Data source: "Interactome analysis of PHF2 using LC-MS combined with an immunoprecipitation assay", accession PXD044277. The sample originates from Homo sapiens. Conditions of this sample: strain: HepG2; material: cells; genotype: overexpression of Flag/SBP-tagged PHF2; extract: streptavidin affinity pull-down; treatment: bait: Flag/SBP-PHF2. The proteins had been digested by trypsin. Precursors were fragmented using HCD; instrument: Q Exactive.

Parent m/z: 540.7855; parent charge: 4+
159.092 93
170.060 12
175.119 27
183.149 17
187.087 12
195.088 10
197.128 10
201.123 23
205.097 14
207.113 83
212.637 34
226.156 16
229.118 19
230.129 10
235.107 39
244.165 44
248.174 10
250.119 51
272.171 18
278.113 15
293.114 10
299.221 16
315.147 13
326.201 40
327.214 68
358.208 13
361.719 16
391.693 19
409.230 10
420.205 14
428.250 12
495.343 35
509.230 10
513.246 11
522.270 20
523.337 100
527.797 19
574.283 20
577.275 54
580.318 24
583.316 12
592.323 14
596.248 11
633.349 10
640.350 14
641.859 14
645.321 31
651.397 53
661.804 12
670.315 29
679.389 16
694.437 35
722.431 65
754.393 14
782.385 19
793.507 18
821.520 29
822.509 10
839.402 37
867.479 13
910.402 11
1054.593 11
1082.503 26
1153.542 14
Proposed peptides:
#1 (+57.02)-RIPVQAVWAGWGHASENPK, probability 70%
#2 something unlisted, probability 30%
Labelled peaks:
* 159.092 = Imm-W
* 195.088 = GH internal
* 197.128 = PV internal
* 212.637 = b3(2+)
* 226.156 = y2-H2O
* 244.165 = y2
* 299.221 = a2
* 315.147 = WAG internal
* 326.201 = b5(2+)
* 327.214 = b2
* 358.208 = y3
* 361.719 = b6(2+)
* 391.693 = y7(2+)
* 420.205 = y8(2+)
* 495.343 = a4
* 513.246 = y9(2+)
* 523.337 = b4
* 574.283 = y5
* 577.275 = y11(2+)
* 645.321 = y6
* 651.397 = b5
* 661.804 = y12-NH3(2+)
* 670.315 = y12(2+)
* 694.437 = a6
* 722.431 = b6
* 782.385 = y7
* 839.402 = y8
* 1082.503 = y10
* 1153.542 = y11